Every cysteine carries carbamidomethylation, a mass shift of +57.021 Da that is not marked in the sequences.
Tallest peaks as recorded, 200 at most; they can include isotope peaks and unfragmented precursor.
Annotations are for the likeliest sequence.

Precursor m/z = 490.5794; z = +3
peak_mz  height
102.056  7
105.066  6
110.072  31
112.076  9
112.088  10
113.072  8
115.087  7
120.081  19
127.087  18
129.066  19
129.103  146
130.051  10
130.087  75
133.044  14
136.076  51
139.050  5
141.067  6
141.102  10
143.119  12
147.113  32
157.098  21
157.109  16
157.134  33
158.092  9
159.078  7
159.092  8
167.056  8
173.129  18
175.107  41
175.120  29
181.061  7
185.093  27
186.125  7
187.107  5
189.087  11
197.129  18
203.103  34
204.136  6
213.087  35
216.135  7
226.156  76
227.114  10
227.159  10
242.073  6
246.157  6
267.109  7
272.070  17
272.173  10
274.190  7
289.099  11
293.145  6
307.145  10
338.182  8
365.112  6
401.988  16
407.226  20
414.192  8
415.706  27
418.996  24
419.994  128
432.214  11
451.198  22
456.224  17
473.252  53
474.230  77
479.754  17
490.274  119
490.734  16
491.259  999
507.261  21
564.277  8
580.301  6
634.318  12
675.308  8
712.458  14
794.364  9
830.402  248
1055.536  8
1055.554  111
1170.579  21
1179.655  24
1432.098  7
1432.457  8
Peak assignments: y1 (175.120) | y8 (830.402) | y8²⁺ (415.706) | y9²⁺ (479.754) | y10 (1055.554) | y11 (1170.579) | y12²⁺ (634.318) | b2 (203.103) | y1-H2O (157.109) | y1-NH3 (158.092) | b2-H2O (185.093) | b9-H2O²⁺ (432.214) | a2 (175.107) | immonium E (102.056) | immonium R-NH3 (112.088)
Likeliest peptide: TTPDPKPGSDEIGR
Conf.: good
PTMs: none | Chemical formula: C61H100N18O24 | Mass error: +0.4 ppm | Backbone bonds with an ion: 6 of 13 | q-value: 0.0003

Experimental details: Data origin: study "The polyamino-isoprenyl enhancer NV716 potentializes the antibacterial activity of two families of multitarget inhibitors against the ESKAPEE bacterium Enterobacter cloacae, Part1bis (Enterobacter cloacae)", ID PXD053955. The sample was sourced from Enterobacter cloacae. Proteins were proteolysed with trypsin. MS instrument: Q Exactive Plus. Peaks come from MaxQuant's processed lists, in which most multiply charged fragments are given as 1+.